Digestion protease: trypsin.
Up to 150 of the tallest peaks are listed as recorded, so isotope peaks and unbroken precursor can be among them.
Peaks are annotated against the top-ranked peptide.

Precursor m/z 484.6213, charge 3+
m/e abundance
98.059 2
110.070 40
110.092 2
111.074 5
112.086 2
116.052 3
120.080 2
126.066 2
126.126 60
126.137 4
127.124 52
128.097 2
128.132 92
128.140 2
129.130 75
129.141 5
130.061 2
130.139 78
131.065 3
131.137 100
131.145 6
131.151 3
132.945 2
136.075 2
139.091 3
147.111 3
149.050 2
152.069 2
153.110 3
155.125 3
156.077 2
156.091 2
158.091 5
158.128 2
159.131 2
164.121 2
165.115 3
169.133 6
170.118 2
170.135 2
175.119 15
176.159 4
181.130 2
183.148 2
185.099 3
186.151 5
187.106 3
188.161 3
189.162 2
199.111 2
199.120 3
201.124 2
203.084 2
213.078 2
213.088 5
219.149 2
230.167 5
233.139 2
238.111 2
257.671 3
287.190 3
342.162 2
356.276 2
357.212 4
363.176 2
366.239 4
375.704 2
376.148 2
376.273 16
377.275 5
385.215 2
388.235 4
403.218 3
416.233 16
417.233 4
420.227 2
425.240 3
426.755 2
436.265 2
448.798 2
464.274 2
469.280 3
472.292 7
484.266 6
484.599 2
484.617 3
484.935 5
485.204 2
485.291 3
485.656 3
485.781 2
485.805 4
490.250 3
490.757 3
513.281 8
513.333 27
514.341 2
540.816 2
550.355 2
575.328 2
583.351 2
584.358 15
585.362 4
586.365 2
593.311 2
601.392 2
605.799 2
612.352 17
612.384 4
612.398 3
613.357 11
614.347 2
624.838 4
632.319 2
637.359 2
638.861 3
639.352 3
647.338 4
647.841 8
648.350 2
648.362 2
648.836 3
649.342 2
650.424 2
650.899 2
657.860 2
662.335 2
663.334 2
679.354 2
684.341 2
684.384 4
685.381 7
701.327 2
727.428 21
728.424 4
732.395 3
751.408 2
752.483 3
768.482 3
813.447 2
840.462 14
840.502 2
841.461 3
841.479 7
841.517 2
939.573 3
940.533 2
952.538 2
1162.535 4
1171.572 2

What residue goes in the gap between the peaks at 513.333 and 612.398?
The match is valine (V): gap 99.065, residue mass 99.068.

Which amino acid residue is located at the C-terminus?
Lysine, symbol K.

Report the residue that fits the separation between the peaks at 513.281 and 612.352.
Delta = 99.071; match: valine (V) (residue mass 99.068).

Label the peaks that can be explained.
[(376.273, "y1+ +K[TMT6plex]"), (513.333, "y2+ +H"), (612.398, "y3+ +V"), (727.428, "y4+ +D"), (840.502, "y5+ +I"), (939.573, "y6+ +V"), (287.190, "b1+ +[TMT6plex]-G"), (416.233, "b2+ +E"), (513.281, "b3+ +P"), (612.352, "b4+ +V"), (840.462, "b6+ +ID"), (388.235, "a2+"), (584.358, "a4+"), (425.240, "internal PVID"), (110.070, "imm. H"), (230.167, "cleaved tag"), (126.126, "reporter ion"), (126.137, "reporter ion"), (127.124, "reporter ion"), (128.132, "reporter ion"), (128.140, "reporter ion"), (129.130, "reporter ion"), (129.141, "reporter ion"), (130.139, "reporter ion"), (131.137, "reporter ion"), (131.145, "reporter ion"), (131.151, "reporter ion"), (111.074, "imm. H M+1"), (377.275, "y1+ M+1"), (417.233, "b2+ M+1"), (514.341, "y2+ M+1"), (585.362, "a4+ M+1"), (586.365, "a4+ M+2"), (613.357, "b4+ M+1"), (728.424, "y4+ M+1"), (841.461, "b6+ M+1")]

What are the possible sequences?
[TMT6plex]-GEPVIDVHK[TMT6plex]
ID confidence: 99%
Competing matches: none in contention

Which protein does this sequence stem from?
Nuclear movement family protein (HaLaN_23232, A0A699ZRI5, Haematococcus lacustris), residues 347 to 355.

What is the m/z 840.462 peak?
The ion observed at m/z 840.462 is b6+. It represents the first 6 residues (GEPVID), charge 1+.